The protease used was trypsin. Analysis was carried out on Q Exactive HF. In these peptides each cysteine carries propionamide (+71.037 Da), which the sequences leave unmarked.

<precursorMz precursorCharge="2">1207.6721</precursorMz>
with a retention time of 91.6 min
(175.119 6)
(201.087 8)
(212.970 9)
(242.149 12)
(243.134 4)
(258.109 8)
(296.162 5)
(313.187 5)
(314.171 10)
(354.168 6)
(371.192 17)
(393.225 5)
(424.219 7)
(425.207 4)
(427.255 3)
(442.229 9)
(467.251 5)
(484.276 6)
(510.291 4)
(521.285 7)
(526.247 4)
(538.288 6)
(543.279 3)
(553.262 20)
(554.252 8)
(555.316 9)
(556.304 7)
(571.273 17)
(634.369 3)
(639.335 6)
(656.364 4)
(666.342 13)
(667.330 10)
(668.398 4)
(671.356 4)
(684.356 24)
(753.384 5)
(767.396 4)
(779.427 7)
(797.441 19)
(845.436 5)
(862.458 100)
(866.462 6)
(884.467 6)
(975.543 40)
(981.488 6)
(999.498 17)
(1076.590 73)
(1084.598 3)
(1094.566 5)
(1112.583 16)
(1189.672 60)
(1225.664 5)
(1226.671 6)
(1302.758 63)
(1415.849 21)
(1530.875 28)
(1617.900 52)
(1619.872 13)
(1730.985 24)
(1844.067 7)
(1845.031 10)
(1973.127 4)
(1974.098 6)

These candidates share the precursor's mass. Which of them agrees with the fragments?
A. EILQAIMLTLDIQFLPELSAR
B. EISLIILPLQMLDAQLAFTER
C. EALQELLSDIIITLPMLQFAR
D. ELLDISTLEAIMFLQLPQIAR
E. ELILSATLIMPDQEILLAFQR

Choose C, EALQELLSDIIITLPMLQFAR. Matched b and y ions by option: 5 for A, 2 for B, 25 for C, 3 for D and 4 for E.

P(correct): 0.99
Assignments: y7 = 862.46 | y9 = 1076.59 | y11 = 1302.76 | y10 = 1189.67 | y14 = 1617.90 | y8 = 975.54 | y13 = 1530.88 | y15 = 1730.99 | b6 = 684.36 | y12 = 1415.85 | b5-H2O = 553.26 | b7 = 797.44 | b9 = 999.50 | b5 = 571.27 | int. LQE = 371.19 | b10 = 1112.58 | b6-H2O = 666.34 | int. LQ = 242.15 | b3 = 314.17 | b6-NH3 = 667.33 | b4 = 442.23 | int. QE = 258.11 | b5-NH3 = 554.25 | b2 = 201.09 | y4 = 521.29 | y16 = 1844.07 | b4-H2O = 424.22 | b7-H2O = 779.43 | b8-H2O = 866.46 | b9-H2O = 981.49 | b8 = 884.47 | int. LQEL = 484.28 | y1 = 175.12 | b11 iso1 = 1226.67 | int. ALQ = 313.19 | y7-NH3 = 845.44 | y3 = 393.23 | b11 = 1225.66 | b10-H2O = 1094.57 | b3-H2O = 296.16 | b4-NH3 = 425.21 | a6 = 656.36 | int. EL = 243.13 | y17 = 1973.13 | y5 = 634.37 | a5 = 543.28